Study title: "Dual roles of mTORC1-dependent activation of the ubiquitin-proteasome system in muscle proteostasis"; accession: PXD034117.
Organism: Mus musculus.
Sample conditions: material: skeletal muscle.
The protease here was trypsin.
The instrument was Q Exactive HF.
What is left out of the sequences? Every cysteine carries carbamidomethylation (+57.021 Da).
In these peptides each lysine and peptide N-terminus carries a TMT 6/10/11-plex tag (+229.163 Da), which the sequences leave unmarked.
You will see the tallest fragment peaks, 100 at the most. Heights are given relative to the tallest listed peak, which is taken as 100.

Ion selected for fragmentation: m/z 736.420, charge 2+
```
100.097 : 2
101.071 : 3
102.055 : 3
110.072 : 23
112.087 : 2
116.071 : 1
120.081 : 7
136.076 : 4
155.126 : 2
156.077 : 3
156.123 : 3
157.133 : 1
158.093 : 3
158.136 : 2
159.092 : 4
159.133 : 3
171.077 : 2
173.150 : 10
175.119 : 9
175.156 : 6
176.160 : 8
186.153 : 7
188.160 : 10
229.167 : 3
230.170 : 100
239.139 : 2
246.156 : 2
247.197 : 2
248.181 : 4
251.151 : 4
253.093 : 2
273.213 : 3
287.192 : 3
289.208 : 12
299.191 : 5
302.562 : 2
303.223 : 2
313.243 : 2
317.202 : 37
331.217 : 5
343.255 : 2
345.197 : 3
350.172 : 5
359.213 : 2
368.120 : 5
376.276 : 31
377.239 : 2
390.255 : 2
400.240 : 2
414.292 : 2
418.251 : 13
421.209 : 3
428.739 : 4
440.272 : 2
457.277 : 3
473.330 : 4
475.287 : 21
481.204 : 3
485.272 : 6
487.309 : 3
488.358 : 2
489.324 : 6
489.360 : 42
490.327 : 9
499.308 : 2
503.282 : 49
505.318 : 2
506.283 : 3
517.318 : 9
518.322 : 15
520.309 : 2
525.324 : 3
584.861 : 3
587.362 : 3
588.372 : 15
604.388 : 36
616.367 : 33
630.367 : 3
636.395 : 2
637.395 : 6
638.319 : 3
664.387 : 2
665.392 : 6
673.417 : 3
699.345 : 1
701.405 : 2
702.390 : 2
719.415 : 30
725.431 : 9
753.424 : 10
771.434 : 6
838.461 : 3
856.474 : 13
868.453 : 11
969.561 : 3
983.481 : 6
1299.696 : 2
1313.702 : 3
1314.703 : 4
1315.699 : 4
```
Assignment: SWLHN(+0.98)DLK, 99%
Molecular formula: C62[13C]8H108N14[15N]2O18 | Theoretical neutral mass: 1470.8237 Da | Intensity explained: 66% | Bonds covered: 7 of 7 | Protein match: NADH-ubiquinone oxidoreductase 75 kDa subunit, mitochondrial (Ndufs1, Q91VD9) | Residues: 421-428 | Organism: Mus musculus | Measured neutral mass: 1470.825 Da | Residues whose order the peaks leave open: none
Annotated peaks: 230.170: whole tag, 503.282: b2, 489.360: y2, 317.202: b1, 604.388: y3, 616.367: b3, 376.276: y1, 719.415: y4, 110.072: imm(H), 475.287: a2, 588.372: a3, 856.474: y5, 289.208: a1, 868.453: b5, 753.424: b4, 725.431: a4, 983.481: b6, 485.272: b2-H2O, 368.120: HN(+0.98)D internal, 159.092: imm(W), 251.151: LH internal, 428.739: y5(2+), 481.204: LHN(+0.98)D internal, 838.461: y5-H2O, 969.561: y6, 587.362: y3-NH3, 253.093: HN(+0.98) internal, 702.390: y4-NH3, 701.405: y4-H2O